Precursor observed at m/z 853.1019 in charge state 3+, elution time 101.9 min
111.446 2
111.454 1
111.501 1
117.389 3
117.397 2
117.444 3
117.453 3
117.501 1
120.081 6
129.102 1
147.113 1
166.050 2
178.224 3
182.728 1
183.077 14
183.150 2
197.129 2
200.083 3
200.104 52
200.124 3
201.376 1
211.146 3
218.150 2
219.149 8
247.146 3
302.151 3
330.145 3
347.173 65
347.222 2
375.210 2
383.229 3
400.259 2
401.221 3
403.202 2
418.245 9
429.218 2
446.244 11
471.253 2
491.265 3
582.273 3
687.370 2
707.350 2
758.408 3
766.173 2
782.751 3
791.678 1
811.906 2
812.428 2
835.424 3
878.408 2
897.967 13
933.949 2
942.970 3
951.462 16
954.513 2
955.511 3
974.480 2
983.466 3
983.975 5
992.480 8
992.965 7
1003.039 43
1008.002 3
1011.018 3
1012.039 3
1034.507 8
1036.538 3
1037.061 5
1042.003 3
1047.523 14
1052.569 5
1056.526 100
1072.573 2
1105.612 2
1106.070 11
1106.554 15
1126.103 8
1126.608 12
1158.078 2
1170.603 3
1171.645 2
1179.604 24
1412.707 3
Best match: AQFVPLPVSVSVEFAVAATDC(+57.02)IAK with a potassium ion in place of a proton (+37.956 Da) (unlocalised)
Match confidence: possible, 40%
Could also be: none close
Peak identities:
y1	147.113
y2	218.150
y4	491.265
y6	707.350
y18++	951.462
y19++	1008.002
y20++	1056.526
y21++	1106.070
y22++	1179.604
b2	200.104
b3	347.173
b4	446.244
y1-H2O	129.102
y20-H2O++	1047.523
y22-H2O++	1170.603
b2-NH3	183.077
b3-NH3	330.145
b4-NH3	429.218
a4	418.245
internal PL-CO	183.150
internal VP	197.129
internal PL	211.146
internal FV-CO	219.149
internal FV	247.146
internal PVSV	383.229
immonium F	120.081

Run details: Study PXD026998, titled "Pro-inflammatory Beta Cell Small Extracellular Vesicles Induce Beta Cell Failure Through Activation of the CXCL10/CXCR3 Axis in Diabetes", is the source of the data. The sample was obtained from Mus musculus. Sample details: strain: MIN6; material: small extracellular vesicles from beta cells. The proteins underwent trypsin digestion. These are HCD spectra acquired on Orbitrap Fusion Lumos.